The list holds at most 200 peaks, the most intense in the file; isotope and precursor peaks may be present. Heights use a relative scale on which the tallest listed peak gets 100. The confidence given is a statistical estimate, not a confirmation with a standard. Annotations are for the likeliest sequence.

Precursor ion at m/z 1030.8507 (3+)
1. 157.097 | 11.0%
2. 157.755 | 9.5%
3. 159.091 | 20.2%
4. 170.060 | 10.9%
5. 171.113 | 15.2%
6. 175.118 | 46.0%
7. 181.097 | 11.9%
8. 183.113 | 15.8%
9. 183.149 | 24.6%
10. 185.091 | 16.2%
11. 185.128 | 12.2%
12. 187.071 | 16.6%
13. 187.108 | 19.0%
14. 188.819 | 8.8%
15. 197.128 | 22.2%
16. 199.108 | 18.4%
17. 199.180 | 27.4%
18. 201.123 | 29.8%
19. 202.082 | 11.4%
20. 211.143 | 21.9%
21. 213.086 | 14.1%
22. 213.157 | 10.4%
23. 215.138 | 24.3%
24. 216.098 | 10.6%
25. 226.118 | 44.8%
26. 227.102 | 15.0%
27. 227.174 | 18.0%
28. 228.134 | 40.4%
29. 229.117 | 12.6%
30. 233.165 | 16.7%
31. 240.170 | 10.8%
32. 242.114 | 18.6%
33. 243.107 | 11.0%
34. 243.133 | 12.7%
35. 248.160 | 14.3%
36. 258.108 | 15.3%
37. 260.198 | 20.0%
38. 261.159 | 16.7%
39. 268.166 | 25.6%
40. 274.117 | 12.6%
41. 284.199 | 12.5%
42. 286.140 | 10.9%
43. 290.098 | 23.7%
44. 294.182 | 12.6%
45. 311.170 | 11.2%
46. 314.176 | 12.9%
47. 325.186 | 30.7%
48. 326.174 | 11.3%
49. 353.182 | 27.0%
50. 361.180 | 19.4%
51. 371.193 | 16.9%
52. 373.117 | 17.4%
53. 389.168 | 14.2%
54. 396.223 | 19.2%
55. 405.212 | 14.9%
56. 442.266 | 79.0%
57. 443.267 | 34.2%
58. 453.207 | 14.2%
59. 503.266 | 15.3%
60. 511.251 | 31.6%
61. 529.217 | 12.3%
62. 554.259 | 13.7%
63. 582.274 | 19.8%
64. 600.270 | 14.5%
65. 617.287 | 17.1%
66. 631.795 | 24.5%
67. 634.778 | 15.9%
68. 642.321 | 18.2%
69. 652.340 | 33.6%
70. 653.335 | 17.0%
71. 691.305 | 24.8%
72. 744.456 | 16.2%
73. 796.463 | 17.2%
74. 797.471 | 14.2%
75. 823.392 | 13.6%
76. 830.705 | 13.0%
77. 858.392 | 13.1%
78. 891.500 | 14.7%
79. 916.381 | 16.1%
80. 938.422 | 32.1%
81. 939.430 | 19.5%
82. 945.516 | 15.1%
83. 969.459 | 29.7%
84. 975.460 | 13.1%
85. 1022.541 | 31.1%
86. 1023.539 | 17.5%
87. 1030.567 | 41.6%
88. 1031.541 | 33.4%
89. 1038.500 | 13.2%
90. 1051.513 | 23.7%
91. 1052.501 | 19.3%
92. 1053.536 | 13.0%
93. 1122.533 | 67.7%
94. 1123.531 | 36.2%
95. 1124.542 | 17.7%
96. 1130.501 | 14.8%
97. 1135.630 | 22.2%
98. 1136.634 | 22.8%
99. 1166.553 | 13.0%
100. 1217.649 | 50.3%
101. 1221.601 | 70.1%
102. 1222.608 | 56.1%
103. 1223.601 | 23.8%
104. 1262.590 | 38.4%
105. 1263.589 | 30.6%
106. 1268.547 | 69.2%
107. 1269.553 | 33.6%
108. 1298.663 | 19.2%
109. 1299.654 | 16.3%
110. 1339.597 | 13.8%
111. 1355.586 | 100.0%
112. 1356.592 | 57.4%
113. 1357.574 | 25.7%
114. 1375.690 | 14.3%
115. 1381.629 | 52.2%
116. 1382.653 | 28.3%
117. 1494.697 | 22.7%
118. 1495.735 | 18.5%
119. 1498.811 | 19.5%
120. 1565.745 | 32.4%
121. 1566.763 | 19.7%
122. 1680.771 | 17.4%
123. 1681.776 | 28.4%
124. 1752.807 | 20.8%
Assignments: 1268.547 -> y10, 1381.629 -> y11, 175.118 -> y1, 1269.553 -> y10 isotope, 1565.745 -> y13, 1681.776 -> y14 isotope, 199.180 -> a2, 691.305 -> y5, 1494.697 -> y12, 227.174 -> b2, 1680.771 -> y14, 617.287 -> b5, 634.778 -> y10++, 600.270 -> b5-NH3, 453.207 -> y3, 1038.500 -> y18++
Top candidate: LLEM(ox)NLLTAPQVADAILGNQMFTHYDR
Conf.: probable, 90%
Calculated mass: 3089.5314 Da; Order not shown by the fragments: E3-N5, L6-A9, P10-A13, G18-F22, T23-H24, Y25-D26

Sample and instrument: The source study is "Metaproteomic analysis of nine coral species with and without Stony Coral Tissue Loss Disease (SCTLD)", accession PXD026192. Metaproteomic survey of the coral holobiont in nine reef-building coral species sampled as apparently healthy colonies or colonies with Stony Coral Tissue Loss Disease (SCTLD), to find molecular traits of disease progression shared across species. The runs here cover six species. Coral skeleton with tissue was lysed in 5% SDS by brushing and tip sonication, then reduced (DTT), alkylated (CAA) and trypsin-digested on micro S-traps; label-free bottom-up LC-MS/MS on an Orbitrap Fusion Lumos. Conditions of this sample: organism: Dichocoenia stokesii; material: coral nubbin (tissue with skeleton). The digest was prepared with trypsin. Instrument of acquisition: Orbitrap Fusion Lumos.